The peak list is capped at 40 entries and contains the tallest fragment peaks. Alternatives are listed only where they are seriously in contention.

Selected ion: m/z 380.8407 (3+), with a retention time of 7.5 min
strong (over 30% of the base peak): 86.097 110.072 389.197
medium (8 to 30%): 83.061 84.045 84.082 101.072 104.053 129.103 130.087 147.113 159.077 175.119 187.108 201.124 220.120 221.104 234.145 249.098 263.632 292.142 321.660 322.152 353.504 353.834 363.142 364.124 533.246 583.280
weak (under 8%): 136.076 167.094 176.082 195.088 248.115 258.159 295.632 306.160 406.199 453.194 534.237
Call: QHDLGHM(ox)MR
Estimated probability: 0.60
Competing matches: QHDLGHMM(ox)R 0.35
These differ only in where the modification sits.
Protein: Fibronectin (Fn1, P11276); Precursor neutral mass: 1139.500 Da
Peak identities (best match): y1 at 175.12; y2 at 306.16; y3 at 453.19; y4^2 at 295.63; y3-CH4SO at 389.20; y4-CH4SO^2 at 263.63; y5-CH4SO at 583.28; b2-H2O at 248.12; b2-NH3 at 249.10; b3-H2O at 363.14; b3-NH3 at 364.12; b5-H2O at 533.25; b5-NH3 at 534.24; a1 at 101.07; internal GH-CO at 167.09; internal GH at 195.09; imm Q-NH3 at 84.05; imm L/I at 86.10; imm M at 104.05; imm H at 110.07

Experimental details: The sample is from Mus musculus. Experimental condition: strain: GAN-KP gastric cancer cells; material: extracellular vesicles from conditioned medium. Cleavage enzyme: trypsin. These spectra were measured on Q Exactive.